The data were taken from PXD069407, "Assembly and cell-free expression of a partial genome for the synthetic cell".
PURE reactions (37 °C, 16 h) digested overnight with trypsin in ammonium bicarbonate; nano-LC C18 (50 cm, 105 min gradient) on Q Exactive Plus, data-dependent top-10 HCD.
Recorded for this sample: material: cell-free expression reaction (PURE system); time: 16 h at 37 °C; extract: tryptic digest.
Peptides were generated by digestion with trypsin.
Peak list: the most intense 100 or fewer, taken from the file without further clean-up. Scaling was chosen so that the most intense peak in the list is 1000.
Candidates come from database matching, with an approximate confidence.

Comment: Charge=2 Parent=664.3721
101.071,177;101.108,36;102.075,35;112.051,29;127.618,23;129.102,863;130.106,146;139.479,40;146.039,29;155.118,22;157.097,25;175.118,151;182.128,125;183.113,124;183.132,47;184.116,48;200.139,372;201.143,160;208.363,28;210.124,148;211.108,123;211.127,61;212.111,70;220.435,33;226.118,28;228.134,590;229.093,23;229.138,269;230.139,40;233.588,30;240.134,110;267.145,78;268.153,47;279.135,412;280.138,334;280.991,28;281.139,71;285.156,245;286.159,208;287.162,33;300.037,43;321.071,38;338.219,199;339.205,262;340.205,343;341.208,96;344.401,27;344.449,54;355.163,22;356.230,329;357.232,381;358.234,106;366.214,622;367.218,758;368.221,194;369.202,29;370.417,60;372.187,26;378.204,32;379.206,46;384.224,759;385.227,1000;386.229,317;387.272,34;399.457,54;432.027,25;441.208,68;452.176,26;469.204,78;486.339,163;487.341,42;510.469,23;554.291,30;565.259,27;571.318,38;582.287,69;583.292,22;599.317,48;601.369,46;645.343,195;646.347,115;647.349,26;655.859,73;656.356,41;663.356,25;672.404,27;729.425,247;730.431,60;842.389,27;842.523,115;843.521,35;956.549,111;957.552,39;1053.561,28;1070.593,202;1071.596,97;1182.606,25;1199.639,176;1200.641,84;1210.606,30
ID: KENNLGADVVLR
Posterior probability: 99%
Modifications: none
Formula: C56H98N18O19
Calculated monoisotopic mass: 1326.7256 Da
Mass error: +3.1 ppm
Intensity explained: 15%
Bond coverage: 9 of 11
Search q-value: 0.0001
Neutral mass: 1326.730 Da
Residues whose order the peaks leave open: N4-L5, V10-L11
Fragment assignments: y_1+ = 175.118, y_3+ = 387.272, y_4+ = 486.339, y_5+ = 601.369, y_6+ = 672.404, y_7+ = 729.425, y_9+ = 956.549, y_10+ = 1070.593, y_11+ = 1199.639, b_3+ = 372.187, b_5+ = 599.317, b_8+ = 842.389, y_10-NH3+ = 1053.561, y_11-NH3+ = 1182.606, b_2-H2O+ = 240.134, b_3-NH3+ = 355.163, b_4-NH3+ = 469.204, b_5-NH3+ = 582.287, a_1+ = 101.108, a_5+ = 571.318, precursor-NH3++ = 655.859, y_4+ isotope = 487.341, b_5-NH3+ isotope = 583.292, precursor-NH3++ isotope = 656.356, y_7+ isotope = 730.431, y_9+ isotope = 957.552, y_10+ isotope = 1071.596, y_11+ isotope = 1200.641